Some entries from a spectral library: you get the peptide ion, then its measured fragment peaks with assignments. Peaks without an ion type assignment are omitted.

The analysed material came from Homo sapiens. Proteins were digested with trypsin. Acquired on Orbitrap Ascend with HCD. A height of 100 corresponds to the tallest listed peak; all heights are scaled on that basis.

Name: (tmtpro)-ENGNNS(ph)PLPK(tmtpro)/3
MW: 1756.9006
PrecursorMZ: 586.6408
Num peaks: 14
274.69 25 y2++
305.21 5 cleaved tag
434.26 8 b1
451.32 20 y1
548.30 6 b2
548.37 100 y2
605.32 5 b3
661.46 4 y3
719.36 12 b4
758.51 5 y4
816.38 10 b5-NH3
833.41 21 b5
902.43 29 b6-H3PO4
1112.56 4 b8-H3PO4
How sure: firm

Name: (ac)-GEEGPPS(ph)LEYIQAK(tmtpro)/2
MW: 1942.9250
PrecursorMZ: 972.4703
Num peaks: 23
298.10 11 int. EEG-H2O
316.11 9 int. EEG
358.12 17 b3
397.13 10 b4-H2O
415.15 21 b4
451.32 65 y1
522.36 82 y2
604.24 16 int. PPS(ph)LE
632.41 12 y3-H2O
633.39 29 y3-NH3
650.42 100 y3
716.41 88 y10-H3PO4++
744.92 33 y11-H3PO4++
763.50 74 y4
765.40 42 y10++
767.30 8 int. PPS(ph)LEY
920.40 13 b9-H3PO4
926.56 85 y5
1037.59 8 y6-H2O
1055.60 49 y6
1168.69 9 y7
1237.71 14 y8-H3PO4
1334.76 42 y9-H3PO4
How sure: firm

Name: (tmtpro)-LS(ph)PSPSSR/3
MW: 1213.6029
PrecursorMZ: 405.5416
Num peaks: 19
157.10 12 int. PS-CO
158.09 8 y1-NH3
167.08 12 int. PS-H2O
175.12 21 y1
185.09 5 int. PS
223.62 23 y4++
245.12 6 y2-NH3
262.15 7 y2
305.21 35 cleaved tag
332.16 4 y3-NH3
349.18 31 y3
390.30 11 a1
418.30 16 b1
428.22 8 y4-H2O
429.21 9 y4-NH3
446.24 100 y4
487.32 26 b2-H3PO4
533.27 16 y5
671.41 5 b4-H3PO4
How sure: firm

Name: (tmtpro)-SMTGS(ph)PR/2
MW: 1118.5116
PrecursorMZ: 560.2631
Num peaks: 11
158.09 1 y1-NH3
175.12 9 y1
255.14 2 y2-NH3
272.17 38 y2
392.25 2 b1
511.27 100 parent-H3PO4++
523.29 2 b2
624.33 3 b3
681.36 2 b4
750.38 23 b5-H3PO4
847.44 1 b6-H3PO4
How sure: firm